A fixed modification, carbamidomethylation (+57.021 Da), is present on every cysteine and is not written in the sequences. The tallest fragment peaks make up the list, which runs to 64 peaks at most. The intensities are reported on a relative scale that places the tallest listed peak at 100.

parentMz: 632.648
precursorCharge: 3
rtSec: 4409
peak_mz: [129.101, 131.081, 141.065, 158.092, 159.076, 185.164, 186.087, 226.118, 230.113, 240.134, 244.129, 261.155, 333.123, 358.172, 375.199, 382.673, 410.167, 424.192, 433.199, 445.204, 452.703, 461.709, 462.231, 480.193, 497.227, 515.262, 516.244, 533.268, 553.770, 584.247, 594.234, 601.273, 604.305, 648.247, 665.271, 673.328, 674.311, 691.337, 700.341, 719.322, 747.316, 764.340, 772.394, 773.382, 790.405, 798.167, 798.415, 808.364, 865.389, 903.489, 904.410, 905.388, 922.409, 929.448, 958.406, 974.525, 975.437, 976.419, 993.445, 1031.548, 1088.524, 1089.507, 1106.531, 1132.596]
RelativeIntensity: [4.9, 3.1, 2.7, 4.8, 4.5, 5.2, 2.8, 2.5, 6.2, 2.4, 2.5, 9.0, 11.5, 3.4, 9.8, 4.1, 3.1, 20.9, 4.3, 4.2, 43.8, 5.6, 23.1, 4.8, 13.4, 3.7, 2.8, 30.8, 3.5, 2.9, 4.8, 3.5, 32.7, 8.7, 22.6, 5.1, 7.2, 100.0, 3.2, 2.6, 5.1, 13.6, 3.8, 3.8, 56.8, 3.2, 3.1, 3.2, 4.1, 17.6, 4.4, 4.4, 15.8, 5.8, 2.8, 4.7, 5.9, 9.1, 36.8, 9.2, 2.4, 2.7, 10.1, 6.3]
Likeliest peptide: NAM[Oxidation]FGGAVTGALVSAASNNK
Reliability: 99%
Other possibilities: none
Chemical formula: C79H130N24O28S
Bond coverage: 16 of 19
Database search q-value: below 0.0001
Protein match: Outer envelope pore protein 16, chloroplastic (OEP16, Q41050)
Location: 102-121
Species: Pisum sativum
Observed mass: 1894.922 Da
Identified fragments:
- y_7, 691.34
- y_8, 790.41
- b_11, 993.45
- y_6, 604.31
- y_5, 533.27
- y_4, 462.23
- b_7, 665.27
- y_9, 903.49
- b_10, 922.41
- b_8, 764.34
- b_3, 333.12
- b_12, 1106.53
- y_3, 375.20
- y_11, 1031.55
- b_11-NH3, 976.42
- y_2, 261.16
- b_7-NH3, 648.25
- y_7-NH3, 674.31
- y_12, 1132.60
- int(TGA), 230.11
- b_11-H2O, 975.44
- b_11-CH4SO, 929.45
- b_8-NH3, 747.32
- y_7-H2O, 673.33
- y_1-H2O, 129.10
- b_4, 480.19
- a_2, 158.09
- b_6, 594.23
- y_10, 974.53
- int(TG), 159.08
- b_10-NH3, 905.39
- y_4-NH3, 445.20
- b_9, 865.39
- y_8-NH3, 773.38
- y_8-H2O, 772.39
- y_5-H2O, 515.26
- b_7-CH4SO, 601.27
- y_3-NH3, 358.17
- b_8-CH4SO, 700.34
- y_2²⁺, 131.08
- b_2, 186.09
- y_5-NH3, 516.24
- b_12-NH3, 1089.51
- int(TG-H2O), 141.07
- y_2-NH3, 244.13
- b_12-H2O, 1088.52

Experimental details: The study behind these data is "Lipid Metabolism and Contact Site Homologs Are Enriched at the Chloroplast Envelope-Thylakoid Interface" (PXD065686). Taxonomy: Lathyrus oleraceus. Recorded for this sample: material: chloroplast membrane fraction; extract: sucrose gradient membrane fraction, in-gel tryptic digest. The digestion used trypsin. Analysis was carried out on Orbitrap Eclipse.